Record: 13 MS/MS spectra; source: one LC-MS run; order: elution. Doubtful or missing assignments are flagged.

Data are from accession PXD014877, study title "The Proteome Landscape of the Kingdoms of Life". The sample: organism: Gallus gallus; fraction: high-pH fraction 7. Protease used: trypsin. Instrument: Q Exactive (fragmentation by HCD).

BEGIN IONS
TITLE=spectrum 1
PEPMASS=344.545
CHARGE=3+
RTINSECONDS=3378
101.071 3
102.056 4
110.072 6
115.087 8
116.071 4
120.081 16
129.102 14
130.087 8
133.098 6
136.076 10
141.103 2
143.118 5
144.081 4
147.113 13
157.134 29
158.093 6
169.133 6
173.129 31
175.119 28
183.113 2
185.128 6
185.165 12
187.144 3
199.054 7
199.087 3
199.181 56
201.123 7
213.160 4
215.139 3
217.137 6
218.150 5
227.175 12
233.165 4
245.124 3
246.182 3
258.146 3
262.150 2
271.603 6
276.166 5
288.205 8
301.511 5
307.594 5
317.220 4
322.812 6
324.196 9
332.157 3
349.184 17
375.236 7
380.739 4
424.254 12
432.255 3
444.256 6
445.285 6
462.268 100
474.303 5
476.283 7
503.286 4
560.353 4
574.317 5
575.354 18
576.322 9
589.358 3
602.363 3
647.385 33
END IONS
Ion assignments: 157.134 -> a2; 158.093 -> y1-NH3; 175.119 -> y1; 185.128 -> b2; 276.166 -> y2; 324.196 -> y5^2+; 375.236 -> y3; 380.739 -> y6^2+; 424.254 -> y7^2+; 560.353 -> y4; 647.385 -> y5
Shortlist: {"ALSISK(cam)VTR": "75%", "anything else": "25%"}

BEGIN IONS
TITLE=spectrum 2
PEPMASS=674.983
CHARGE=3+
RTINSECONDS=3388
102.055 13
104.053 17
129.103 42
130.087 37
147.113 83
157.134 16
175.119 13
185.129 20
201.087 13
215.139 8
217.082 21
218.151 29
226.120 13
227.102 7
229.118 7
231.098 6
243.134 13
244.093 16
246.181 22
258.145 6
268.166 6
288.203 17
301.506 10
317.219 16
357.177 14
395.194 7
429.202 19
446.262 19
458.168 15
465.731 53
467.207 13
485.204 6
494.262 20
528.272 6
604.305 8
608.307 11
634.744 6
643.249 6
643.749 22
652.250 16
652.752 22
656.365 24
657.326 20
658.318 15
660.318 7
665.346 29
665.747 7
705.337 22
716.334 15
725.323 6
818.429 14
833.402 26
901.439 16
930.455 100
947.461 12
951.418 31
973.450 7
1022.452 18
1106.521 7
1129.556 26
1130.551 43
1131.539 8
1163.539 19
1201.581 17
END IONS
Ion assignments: 102.055 -> immonium E; 129.103 -> y1-H2O; 130.087 -> y1-NH3; 147.113 -> y1; 227.102 -> b2; 244.093 -> int(GDA); 258.145 -> y2-H2O; 268.166 -> int(PAV); 395.194 -> b4; 429.202 -> int(EVAE); 446.262 -> y4; 465.731 -> y9^2+; 494.262 -> b5; 608.307 -> b6; 833.402 -> y8; 930.455 -> y9; 951.418 -> b11; 1022.452 -> b12
Shortlist: {"PEPAVNGGGGDAAPSGNEVAEK": "90%"}
Chemical formula: C83H131N25O34

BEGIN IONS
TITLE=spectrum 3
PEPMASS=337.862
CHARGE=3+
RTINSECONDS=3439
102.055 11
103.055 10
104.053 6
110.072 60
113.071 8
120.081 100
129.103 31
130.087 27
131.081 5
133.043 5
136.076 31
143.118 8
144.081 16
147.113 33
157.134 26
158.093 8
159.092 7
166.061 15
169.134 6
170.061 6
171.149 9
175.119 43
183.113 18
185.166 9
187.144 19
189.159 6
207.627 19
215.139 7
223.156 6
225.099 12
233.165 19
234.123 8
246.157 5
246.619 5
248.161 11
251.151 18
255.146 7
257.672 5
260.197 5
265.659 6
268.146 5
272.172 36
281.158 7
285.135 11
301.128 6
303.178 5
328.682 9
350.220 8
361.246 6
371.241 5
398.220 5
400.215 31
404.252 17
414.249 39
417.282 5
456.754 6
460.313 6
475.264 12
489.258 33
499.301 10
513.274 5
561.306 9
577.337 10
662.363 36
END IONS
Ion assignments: 110.072 -> immonium H; 136.076 -> immonium Y; 158.093 -> y1-NH3; 175.119 -> y1; 185.166 -> a2; 255.146 -> y2-NH3; 272.172 -> y2; 350.220 -> b3; 371.241 -> y3; 400.215 -> y6^2+; 456.754 -> y7^2+; 499.301 -> y4; 662.363 -> y5
Shortlist: {"VIHYQVPR": "99%"}
Chemical formula: C47H74N14O11
Peptide ends: one end was not made by the enzyme

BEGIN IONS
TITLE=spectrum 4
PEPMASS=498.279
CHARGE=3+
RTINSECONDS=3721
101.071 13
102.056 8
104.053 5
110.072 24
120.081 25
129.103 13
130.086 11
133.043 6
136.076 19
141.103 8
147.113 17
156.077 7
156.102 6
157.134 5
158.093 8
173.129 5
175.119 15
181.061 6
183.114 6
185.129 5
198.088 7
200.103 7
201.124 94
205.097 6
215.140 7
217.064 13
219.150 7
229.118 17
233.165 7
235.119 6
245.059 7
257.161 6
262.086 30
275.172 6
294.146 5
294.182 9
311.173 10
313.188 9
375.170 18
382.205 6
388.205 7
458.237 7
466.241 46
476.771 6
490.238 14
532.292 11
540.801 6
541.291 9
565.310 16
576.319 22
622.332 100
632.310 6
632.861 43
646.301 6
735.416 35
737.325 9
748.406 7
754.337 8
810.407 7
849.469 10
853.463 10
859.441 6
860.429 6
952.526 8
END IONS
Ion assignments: 101.071 -> immonium Q; 110.072 -> immonium H; 129.103 -> y1-H2O; 130.086 -> y1-NH3; 147.113 -> y1; 201.124 -> a2; 229.118 -> b2; 257.161 -> y2-H2O; 275.172 -> y2; 313.188 -> int(LAQ); 476.771 -> y7^2+; 540.801 -> y8^2+; 576.319 -> y9^2+; 632.861 -> y10^2+; 853.463 -> y6; 952.526 -> y7
Shortlist: {"DILAQVK(cam)QQHQK": "50%", "DILAQVKQQH(cam)QK": "25%", "anything else": "25%"}
Localization is not certain.

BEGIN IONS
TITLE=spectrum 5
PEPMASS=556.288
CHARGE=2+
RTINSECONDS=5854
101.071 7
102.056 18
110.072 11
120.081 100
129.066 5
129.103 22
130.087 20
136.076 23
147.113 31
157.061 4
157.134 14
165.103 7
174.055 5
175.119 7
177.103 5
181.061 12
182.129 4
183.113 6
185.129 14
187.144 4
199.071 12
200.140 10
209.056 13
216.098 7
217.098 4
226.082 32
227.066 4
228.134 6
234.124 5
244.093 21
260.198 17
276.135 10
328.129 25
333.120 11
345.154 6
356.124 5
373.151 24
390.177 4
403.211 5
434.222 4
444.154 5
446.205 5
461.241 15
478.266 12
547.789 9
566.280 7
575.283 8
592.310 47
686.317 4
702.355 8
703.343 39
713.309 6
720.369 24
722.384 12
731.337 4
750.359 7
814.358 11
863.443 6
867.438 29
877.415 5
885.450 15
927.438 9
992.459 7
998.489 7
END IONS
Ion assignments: 136.076 -> immonium Y; 157.134 -> a2; 175.119 -> y1; 185.129 -> b2; 403.211 -> y3; 566.280 -> y4; 713.309 -> y5; 750.359 -> y6-CH4SO; 814.358 -> y6; 863.443 -> y7-CH4SO; 927.438 -> y7; 998.489 -> y8
Shortlist: {"IALTM(ox)YPMR": "90%"}
Chemical formula: C49H82N12O13S2
Peptide ends: one end was not made by the enzyme

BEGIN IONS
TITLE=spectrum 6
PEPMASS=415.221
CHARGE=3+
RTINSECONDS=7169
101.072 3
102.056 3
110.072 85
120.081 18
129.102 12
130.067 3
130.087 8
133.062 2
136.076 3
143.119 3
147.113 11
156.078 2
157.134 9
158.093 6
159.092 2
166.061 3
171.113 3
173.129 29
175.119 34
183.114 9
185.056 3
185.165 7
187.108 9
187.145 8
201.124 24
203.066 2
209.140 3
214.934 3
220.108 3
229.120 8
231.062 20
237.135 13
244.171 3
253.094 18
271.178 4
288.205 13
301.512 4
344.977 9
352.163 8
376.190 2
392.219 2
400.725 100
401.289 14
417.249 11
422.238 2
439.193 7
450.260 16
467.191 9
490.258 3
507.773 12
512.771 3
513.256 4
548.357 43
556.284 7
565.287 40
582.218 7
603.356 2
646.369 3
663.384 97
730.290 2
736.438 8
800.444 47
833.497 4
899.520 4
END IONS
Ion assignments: 110.072 -> immonium H; 120.081 -> immonium F; 158.093 -> y1-NH3; 175.119 -> y1; 201.124 -> a2; 203.066 -> int(DD-CO); 209.140 -> int(VH-CO); 229.120 -> b2; 231.062 -> int(DD); 237.135 -> int(VH); 253.094 -> int(HD); 271.178 -> y2-NH3; 288.205 -> y2; 352.163 -> int(DVH); 376.190 -> int(DFL); 400.725 -> y6^2+; 401.289 -> y3; 450.260 -> y7^2+; 467.191 -> int(DDVH); 507.773 -> y8^2+; 548.357 -> y4; 556.284 -> y9-H2O^2+; 565.287 -> y9^2+; 663.384 -> y5; 800.444 -> y6; 899.520 -> y7
Shortlist: {"LDDVHDFLLR picked at isotope +1": "99%"}
Chemical formula: C56H87N15O17

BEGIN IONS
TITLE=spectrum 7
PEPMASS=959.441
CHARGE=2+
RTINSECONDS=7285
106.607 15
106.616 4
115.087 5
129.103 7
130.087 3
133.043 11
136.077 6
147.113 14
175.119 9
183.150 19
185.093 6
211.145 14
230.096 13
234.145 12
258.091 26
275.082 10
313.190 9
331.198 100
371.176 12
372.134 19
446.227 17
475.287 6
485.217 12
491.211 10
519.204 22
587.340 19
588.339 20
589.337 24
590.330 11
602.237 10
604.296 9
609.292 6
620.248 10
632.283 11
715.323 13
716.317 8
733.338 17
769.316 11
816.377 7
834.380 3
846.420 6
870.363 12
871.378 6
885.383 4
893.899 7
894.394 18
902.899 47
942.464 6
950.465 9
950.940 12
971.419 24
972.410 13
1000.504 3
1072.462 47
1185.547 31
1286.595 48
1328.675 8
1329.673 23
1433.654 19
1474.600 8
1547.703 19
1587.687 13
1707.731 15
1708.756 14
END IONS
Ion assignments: 129.103 -> y1-H2O; 130.087 -> y1-NH3; 133.043 -> immonium C(cam); 136.077 -> immonium Y; 147.113 -> y1; 183.150 -> a2; 185.093 -> int(PS); 211.145 -> b2; 230.096 -> int(PC(cam)-CO); 234.145 -> y2; 258.091 -> int(PC(cam)); 275.082 -> int(C(cam)N); 313.190 -> y3-H2O; 331.198 -> y3; 371.176 -> b3; 372.134 -> int(PC(cam)N); 446.227 -> y4; 485.217 -> b4; 519.204 -> int(PC(cam)NF); 604.296 -> a5; 609.292 -> y5; 620.248 -> int(PC(cam)NFT); 632.283 -> b5; 715.323 -> b6-H2O; 716.317 -> b6-NH3; 733.338 -> b6; 769.316 -> y6; 846.420 -> b7; 870.363 -> y7; 893.899 -> y15-H2O^2+; 894.394 -> y15-NH3^2+; 902.899 -> y15^2+; 950.940 -> precursor-NH3^2+; 971.419 -> y8; 1072.462 -> y9; 1185.547 -> y10; 1286.595 -> y11; 1433.654 -> y12; 1547.703 -> y13; 1587.687 -> b13; 1707.731 -> y14
Shortlist: {"IPC(cam)NFTLTTTC(cam)YDPSK": "99%"}
Chemical formula: C83H128N20O28S2

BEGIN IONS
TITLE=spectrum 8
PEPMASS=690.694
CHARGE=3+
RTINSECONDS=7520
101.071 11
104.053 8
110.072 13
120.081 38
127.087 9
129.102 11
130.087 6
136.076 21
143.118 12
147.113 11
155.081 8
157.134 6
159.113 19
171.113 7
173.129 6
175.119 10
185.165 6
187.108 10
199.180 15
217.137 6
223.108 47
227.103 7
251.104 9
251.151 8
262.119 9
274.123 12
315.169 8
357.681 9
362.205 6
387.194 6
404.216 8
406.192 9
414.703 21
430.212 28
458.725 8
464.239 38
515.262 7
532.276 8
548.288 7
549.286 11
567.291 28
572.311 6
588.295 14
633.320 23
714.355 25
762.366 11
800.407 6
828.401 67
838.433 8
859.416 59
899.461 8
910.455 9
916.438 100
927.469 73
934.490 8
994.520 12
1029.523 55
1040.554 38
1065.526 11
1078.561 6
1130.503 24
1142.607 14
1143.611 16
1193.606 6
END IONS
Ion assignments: 101.071 -> immonium Q; 110.072 -> immonium H; 120.081 -> immonium F; 127.087 -> int(GP-CO); 129.102 -> y1-H2O; 130.087 -> y1-NH3; 143.118 -> int(IG-CO); 147.113 -> y1; 155.081 -> int(GP); 171.113 -> int(IG); 227.103 -> int(PE); 251.151 -> b2; 262.119 -> int(NF); 357.681 -> b6^2+; 387.194 -> y3-NH3; 404.216 -> y3; 406.192 -> b7-NH3^2+; 414.703 -> b7^2+; 430.212 -> y7^2+; 458.725 -> y8^2+; 464.239 -> b8^2+; 515.262 -> y9^2+; 532.276 -> y4; 549.286 -> b5-H2O; 567.291 -> b5; 633.320 -> y5; 714.355 -> b6; 762.366 -> y6; 800.407 -> y14-NH3^2+; 828.401 -> b7; 859.416 -> y7; 916.438 -> y8; 927.469 -> b8; 1029.523 -> y9; 1040.554 -> b9; 1142.607 -> y10; 1143.611 -> y10 M+1
Shortlist: {"HLTTNFNVLIGPETQQEK picked at isotope +1": "99%"}
Chemical formula: C91H145N25O30

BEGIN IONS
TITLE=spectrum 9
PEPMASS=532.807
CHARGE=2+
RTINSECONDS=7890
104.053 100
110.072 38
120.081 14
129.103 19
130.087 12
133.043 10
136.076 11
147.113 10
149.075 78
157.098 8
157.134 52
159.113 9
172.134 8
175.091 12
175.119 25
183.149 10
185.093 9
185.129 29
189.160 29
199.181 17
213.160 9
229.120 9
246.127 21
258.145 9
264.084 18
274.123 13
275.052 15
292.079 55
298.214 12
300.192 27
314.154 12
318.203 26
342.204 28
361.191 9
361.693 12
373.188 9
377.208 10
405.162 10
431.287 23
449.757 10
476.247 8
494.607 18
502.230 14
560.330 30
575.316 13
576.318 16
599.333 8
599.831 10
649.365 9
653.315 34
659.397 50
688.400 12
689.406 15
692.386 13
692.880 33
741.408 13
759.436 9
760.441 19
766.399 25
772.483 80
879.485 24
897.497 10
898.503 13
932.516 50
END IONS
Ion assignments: 120.081 -> immonium F; 129.103 -> y1-H2O; 130.087 -> y1-NH3; 147.113 -> y1; 157.134 -> a2; 185.129 -> b2; 258.145 -> y2-H2O; 298.214 -> b3; 377.208 -> y3; 653.315 -> y5; 766.399 -> y6; 879.485 -> y7
Shortlist: {"ALLIFETEK picked at isotope +1": "99%"}
Chemical formula: C50H82N10O15

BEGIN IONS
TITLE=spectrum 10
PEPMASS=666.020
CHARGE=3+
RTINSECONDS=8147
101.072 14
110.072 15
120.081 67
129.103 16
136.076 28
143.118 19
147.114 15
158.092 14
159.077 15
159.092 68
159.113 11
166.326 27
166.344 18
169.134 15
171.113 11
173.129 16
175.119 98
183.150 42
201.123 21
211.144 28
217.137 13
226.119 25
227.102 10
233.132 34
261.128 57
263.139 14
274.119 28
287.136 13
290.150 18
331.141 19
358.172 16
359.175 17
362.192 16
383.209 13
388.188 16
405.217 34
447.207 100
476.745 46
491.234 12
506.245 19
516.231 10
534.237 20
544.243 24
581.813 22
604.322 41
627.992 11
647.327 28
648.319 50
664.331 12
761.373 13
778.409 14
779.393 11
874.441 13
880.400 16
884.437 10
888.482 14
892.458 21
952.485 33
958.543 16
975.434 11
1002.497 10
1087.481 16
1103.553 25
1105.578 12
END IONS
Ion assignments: 101.072 -> immonium Q; 110.072 -> immonium H; 120.081 -> immonium F; 129.103 -> y1-H2O; 147.114 -> y1; 183.150 -> a2; 211.144 -> b2; 647.327 -> y5; 761.373 -> b7-NH3; 778.409 -> b7; 779.393 -> y13^2+; 874.441 -> y7; 892.458 -> y15^2+; 1002.497 -> y8; 1103.553 -> y9
Shortlist: {"IPPELNNITQLNEHFSK picked at isotope +2": "90%"}
Chemical formula: C89H140N24O28

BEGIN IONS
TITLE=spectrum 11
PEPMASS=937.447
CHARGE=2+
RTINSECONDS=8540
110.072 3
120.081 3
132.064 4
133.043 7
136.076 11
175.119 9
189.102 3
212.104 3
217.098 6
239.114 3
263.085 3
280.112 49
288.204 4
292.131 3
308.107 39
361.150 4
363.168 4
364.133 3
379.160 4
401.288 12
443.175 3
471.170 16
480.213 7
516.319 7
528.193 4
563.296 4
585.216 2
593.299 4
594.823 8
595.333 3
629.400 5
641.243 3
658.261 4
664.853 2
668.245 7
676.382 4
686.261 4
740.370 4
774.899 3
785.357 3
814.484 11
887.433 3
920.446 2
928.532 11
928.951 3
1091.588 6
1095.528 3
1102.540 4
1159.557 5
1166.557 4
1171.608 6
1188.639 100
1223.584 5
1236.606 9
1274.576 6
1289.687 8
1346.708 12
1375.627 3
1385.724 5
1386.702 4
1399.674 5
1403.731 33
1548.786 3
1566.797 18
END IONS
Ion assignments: 120.081 -> immonium F; 133.043 -> a1; 136.076 -> immonium Y; 175.119 -> y1; 280.112 -> a2; 288.204 -> y2; 308.107 -> b2; 379.160 -> int(YGGT); 401.288 -> y3; 443.175 -> a3; 471.170 -> b3; 516.319 -> y4; 528.193 -> b4; 585.216 -> b5; 594.823 -> y10^2+; 629.400 -> y5; 664.853 -> y12-H2O^2+; 668.245 -> b6-H2O; 686.261 -> b6; 774.899 -> y14-H2O^2+; 814.484 -> y7; 928.532 -> y8; 1091.588 -> y9; 1171.608 -> y10-NH3; 1188.639 -> y10; 1289.687 -> y11; 1346.708 -> y12; 1385.724 -> y13-H2O; 1386.702 -> y13-NH3; 1403.731 -> y13; 1548.786 -> y14-H2O; 1566.797 -> y14
Shortlist: {"C(cam)FYGGTPYNGQIDLIR": "99%"}
Chemical formula: C84H124N22O25S
Peptide ends: one end was not made by the enzyme

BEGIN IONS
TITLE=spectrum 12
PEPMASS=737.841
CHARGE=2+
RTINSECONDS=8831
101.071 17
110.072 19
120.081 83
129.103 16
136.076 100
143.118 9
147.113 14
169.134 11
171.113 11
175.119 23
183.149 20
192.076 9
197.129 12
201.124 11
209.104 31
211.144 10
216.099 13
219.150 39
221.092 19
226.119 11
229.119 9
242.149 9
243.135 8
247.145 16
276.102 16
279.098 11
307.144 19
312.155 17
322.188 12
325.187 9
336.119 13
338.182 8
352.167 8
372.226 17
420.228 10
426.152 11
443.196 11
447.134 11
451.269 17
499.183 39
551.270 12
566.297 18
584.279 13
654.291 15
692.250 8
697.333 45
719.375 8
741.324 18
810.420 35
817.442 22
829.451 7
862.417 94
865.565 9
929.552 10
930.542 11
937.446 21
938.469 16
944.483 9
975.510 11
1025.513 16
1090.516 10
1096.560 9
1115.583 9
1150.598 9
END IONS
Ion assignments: 129.103 -> y1-H2O; 136.076 -> immonium Y; 147.113 -> y1; 221.092 -> b2; 307.144 -> y2; 312.155 -> int(PVD); 336.119 -> int(GYD); 420.228 -> y3; 443.196 -> int(PVDM); 499.183 -> b4; 551.270 -> y4; 862.417 -> y7; 975.510 -> y8
Shortlist: {"YGYDIPVDMLC(cam)K picked at isotope +1": "99%"}
Chemical formula: C66H100N14O20S2

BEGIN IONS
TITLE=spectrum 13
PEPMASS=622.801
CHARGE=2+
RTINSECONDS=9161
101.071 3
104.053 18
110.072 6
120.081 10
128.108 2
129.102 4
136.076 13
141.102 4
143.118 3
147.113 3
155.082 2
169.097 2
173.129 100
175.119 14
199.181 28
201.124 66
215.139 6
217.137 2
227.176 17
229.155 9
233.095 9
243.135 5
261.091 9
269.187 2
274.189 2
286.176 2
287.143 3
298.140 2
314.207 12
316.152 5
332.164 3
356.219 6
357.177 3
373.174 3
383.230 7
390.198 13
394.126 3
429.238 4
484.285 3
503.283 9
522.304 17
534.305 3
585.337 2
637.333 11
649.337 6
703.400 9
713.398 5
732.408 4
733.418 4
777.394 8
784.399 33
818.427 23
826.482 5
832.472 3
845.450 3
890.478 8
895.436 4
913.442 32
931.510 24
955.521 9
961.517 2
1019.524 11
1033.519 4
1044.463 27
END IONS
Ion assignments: 104.053 -> immonium M; 120.081 -> immonium F; 173.129 -> a2; 175.119 -> y1; 201.124 -> b2; 233.095 -> int(ME-CO); 261.091 -> int(ME); 274.189 -> y2; 332.164 -> b3; 522.304 -> y4; 637.333 -> y5; 784.399 -> y6; 895.436 -> y7-H2O; 913.442 -> y7
Shortlist: {"SLMEFDTFVR": "99%"}
Chemical formula: C56H85N13O17S
Peptide ends: one end was not made by the enzyme